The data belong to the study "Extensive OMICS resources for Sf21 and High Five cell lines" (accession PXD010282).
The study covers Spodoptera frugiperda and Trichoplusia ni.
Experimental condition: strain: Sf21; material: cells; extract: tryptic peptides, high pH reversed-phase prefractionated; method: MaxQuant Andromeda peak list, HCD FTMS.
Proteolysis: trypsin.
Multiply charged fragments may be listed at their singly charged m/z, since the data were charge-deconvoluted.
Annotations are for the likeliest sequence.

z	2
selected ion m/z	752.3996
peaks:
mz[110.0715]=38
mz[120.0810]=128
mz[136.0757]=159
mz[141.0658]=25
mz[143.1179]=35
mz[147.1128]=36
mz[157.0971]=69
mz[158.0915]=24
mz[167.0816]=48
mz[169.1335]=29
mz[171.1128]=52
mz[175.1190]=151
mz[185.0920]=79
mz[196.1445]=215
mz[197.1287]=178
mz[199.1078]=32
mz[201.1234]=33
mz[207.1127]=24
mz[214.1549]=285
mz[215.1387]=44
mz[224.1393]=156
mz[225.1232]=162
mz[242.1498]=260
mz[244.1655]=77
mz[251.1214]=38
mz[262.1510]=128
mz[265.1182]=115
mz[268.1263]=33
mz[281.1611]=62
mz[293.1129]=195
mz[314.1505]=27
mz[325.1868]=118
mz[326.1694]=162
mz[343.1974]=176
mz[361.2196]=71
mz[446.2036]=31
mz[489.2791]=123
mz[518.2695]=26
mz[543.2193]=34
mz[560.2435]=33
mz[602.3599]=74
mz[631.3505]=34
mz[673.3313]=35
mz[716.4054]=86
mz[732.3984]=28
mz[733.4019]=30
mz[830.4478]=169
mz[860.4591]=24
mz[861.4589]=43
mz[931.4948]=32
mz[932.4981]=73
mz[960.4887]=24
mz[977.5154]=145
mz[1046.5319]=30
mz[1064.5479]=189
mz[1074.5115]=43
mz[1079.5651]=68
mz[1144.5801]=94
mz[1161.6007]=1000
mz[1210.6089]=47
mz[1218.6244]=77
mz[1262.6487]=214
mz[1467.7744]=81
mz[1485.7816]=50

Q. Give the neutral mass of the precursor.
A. A neutral mass of 1502.785 Da follows from (m/z − 1.00728) × 2.

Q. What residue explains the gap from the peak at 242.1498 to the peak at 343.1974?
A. The two peaks differ by 101.0476; this matches threonine (T), residue mass 101.0477.

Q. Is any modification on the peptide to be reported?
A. None to report.

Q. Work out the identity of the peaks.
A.
- y10, 1161.6007
- a2, 214.1549
- b2, 242.1498
- y11, 1262.6487
- y9, 1064.5479
- internal LT-H2O, 197.1287
- b3, 343.1974
- y7, 830.4478
- b2-NH3, 225.1232
- b3-NH3, 326.1694
- b2-H2O, 224.1393
- y1, 175.1190
- y8, 977.5154
- y2, 262.1510
- immonium F, 120.0810
- y4, 489.2791
- b3-H2O, 325.1868
- y10-NH3, 1144.5801
- y6, 716.4054
- internal PS, 185.0920
- y5, 602.3599
- y3, 361.2196
- internal PS-CO, 157.0971
- internal TP-CO, 171.1128
- internal PS-H2O, 167.0816
- internal LT, 215.1387
- internal PSFNNI, 673.3313
- internal PSFNN, 560.2435
- internal TP, 199.1078
- internal PSFN, 446.2036
- y9-H2O, 1046.5319
- y8-NH3, 960.4887
- y1-NH3, 158.0915

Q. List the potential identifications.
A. QLTPSFNNIQVSR
Chance of being right: 0.99

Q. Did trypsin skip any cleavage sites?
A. No, none.

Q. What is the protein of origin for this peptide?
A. Sorting nexin (LOC126910596, A0A2H1UZT0, Spodoptera frugiperda), residues 235 to 247; the same sequence is also encoded elsewhere (other genes: 1).

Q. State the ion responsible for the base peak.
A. m/z: 1161.6007 | Ion: y10 | Description: the last 10 residues (PSFNNIQVSR), charge 1+